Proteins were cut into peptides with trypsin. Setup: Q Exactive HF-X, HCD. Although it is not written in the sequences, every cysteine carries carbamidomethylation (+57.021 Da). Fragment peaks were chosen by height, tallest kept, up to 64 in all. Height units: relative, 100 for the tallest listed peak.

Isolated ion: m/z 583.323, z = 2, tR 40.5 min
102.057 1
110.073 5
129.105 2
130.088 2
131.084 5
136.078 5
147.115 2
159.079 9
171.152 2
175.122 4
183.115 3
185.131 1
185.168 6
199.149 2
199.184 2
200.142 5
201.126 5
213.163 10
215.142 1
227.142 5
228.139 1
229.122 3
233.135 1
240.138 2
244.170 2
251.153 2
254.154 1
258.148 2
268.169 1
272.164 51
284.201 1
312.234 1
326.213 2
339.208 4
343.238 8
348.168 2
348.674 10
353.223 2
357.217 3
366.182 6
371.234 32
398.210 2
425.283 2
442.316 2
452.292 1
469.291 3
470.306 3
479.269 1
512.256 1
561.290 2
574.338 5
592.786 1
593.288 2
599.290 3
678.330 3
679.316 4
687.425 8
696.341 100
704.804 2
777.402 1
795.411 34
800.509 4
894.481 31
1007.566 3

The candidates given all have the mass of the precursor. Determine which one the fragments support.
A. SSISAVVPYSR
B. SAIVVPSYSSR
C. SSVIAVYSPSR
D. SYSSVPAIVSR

B, SAIVVPSYSSR. Counting the matched b and y ions gives 1 for A, 13 for B, 1 for C and 2 for D.

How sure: very high
Assignments:
  131.084 a2
  136.078 Y immonium
  159.079 b2
  171.152 internal-VV-CO
  175.122 y1
  185.131 internal-AI
  185.168 internal-IV-CO
  199.149 internal-VV
  213.163 internal-IV
  244.170 a3
  254.154 b3-H2O
  272.164 b3
  284.201 internal-AIV
  312.234 internal-IVV
  343.238 a4
  348.674 y6++
  353.223 b4-H2O
  371.234 b4
  398.210 y7++
  452.292 b5-H2O
  470.306 b5
  512.256 y4
  599.290 y5
  678.330 y6-H2O
  679.316 y6-NH3
  696.341 y6
  777.402 y7-H2O
  795.411 y7
  894.481 y8
  1007.566 y9
Probable second peptide in the scan: LDHLLAQSLR [z=2] - b2 229.122, b3 366.182, b4 479.269, y5 574.338, y6 687.425, y7 800.509